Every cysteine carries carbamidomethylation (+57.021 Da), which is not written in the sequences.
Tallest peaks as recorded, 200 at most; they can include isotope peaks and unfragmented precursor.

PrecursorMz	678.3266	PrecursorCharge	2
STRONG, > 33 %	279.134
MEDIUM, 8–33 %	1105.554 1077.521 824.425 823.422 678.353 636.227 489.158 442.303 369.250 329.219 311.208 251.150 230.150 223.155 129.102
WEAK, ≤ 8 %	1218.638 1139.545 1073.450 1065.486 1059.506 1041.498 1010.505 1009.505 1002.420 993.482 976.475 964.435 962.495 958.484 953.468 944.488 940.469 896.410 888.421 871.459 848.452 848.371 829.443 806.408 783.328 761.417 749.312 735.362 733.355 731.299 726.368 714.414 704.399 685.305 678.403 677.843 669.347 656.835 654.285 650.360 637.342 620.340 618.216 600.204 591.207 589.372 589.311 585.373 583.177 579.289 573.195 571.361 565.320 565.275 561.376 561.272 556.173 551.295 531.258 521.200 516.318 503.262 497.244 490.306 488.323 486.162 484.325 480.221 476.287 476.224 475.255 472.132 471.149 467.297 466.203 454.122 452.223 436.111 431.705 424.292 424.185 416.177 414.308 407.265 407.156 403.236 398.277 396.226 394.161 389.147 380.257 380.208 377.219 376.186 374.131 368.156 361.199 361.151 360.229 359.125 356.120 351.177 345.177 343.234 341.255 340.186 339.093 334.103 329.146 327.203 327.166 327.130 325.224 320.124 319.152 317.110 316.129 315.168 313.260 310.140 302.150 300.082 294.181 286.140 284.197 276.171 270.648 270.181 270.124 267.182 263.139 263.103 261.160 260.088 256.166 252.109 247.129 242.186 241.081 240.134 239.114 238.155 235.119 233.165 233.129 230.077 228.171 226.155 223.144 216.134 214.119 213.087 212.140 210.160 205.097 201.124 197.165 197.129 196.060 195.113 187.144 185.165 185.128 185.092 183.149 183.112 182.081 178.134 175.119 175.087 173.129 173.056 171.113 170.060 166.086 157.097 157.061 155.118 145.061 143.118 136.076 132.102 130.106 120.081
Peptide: TKVIFDGSNDPY
Reliability: 0.99
Mods: none | Formula: C61H90N14O21 | Theoretical neutral mass: 1354.6405 Da | Error: -1.4 ppm | Bond coverage: 10 of 11 | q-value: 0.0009 | Protein: Cytotoxic granule-associated RNA binding protein tiar-1 (tiar-1, Q95QV8) | Position in protein: 75-86 | Protein's organism: Caenorhabditis elegans | Observed mass: 1354.639 Da | Cleavage: one end was not made by the enzyme | Order not fixed by the main ion series: T1-K2
Labelled peaks: y2 at 279.134 | b2 at 230.150 | b10 at 1077.521 | b3 at 329.219 | b4 at 442.303 | b3-18 at 311.208 | b6 at 704.399 | y3 at 394.161 | F immonium at 120.081 | b5 at 589.372 | int. DGSN at 374.131 | int. KVI at 341.255 | Y immonium at 136.076 | y1 at 182.081 | a4 at 414.308 | b9 at 962.495 | b2-18 at 212.140 | int. KVIF at 488.323 | b10-18 at 1059.506 | int. NDP at 327.130 | int. FDGS at 407.156 | int. SND at 317.110 | int. IFD at 376.186 | int. FDG at 320.124 | b8 at 848.452 | int. VIF at 360.229 | a5 at 561.376 | b7 at 761.417 | b4-18 at 424.292 | b9-18 at 944.488 | b5-18 at 571.361 | int. VIFD at 475.255 | int. DGS at 260.088

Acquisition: The sample was prepared from Caenorhabditis elegans. Meiotic nuclei isolated from young adults; anti-HA immunoprecipitation of SYP-4::HA, SDS-PAGE, in-gel trypsin or chymotrypsin digestion; nanoLC C18 (HSS T3) coupled to Orbitrap Fusion Lumos, positive mode, data-dependent MS/MS; Mascot search with phospho (STY). The proteins had been digested by chymotrypsin.